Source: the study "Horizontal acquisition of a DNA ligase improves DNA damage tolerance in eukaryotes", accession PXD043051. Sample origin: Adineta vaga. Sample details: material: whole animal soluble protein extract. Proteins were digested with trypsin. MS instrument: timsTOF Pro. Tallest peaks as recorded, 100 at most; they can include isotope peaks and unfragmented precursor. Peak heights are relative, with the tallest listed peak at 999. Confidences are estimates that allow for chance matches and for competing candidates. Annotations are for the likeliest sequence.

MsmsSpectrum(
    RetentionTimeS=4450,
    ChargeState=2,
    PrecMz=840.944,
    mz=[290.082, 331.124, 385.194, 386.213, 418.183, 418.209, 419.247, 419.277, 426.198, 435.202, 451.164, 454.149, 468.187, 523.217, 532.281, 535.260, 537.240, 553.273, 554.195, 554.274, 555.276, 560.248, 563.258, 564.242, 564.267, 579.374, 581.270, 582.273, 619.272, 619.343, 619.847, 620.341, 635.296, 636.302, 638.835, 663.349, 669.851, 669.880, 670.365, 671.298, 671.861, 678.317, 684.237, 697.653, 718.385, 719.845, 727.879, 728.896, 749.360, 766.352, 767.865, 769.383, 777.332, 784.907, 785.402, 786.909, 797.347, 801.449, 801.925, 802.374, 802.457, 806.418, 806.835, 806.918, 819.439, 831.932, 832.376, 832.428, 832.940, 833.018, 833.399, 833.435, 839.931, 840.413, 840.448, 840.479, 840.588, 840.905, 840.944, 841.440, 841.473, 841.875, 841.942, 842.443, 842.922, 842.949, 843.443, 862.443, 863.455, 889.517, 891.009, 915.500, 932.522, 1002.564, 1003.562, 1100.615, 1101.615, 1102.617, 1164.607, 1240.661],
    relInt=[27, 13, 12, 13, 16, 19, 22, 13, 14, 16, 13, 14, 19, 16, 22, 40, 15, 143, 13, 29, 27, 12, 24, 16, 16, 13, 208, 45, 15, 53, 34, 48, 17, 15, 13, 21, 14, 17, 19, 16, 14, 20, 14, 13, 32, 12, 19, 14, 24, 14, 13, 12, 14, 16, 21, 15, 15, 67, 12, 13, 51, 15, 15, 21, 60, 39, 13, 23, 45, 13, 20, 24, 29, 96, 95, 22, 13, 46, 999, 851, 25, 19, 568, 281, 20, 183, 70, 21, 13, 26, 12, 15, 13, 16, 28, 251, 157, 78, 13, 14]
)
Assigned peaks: internal NDT 331.124, y3+ 419.247, b4-H2O+ 426.198, internal NDTH 468.187, a5+ 553.273, a5+ M+1 554.274, b5-H2O+ 563.258, b5-NH3+ 564.242, b5+ 581.270, b5+ M+1 582.273, y11++ 619.343, y11++ M+1 619.847, y12++ 669.851, b6+ 678.317, y6+ 718.385, b7+ 749.360, y7+ 819.439, parent-H2O++ 831.932, parent-H2O++ M+1 832.428, parent++ 840.944, parent++ M+1 841.440, parent++ M+2 841.942, parent++ M+3 842.443, b8+ 862.443, y8-NH3+ 915.500, y8+ 932.522, y9+ 1003.562, y10+ 1100.615, y10+ M+1 1101.615, y10+ M+2 1102.617
ID: LNDTHPALTVAELMR [0.99]
Modifications: none
Formula: C72H121N21O23S
Monoisotopic mass: 1679.8665 Da
Matched intensity: 70%
Bonds covered: 8 of 14
Neutral mass: 1679.873 Da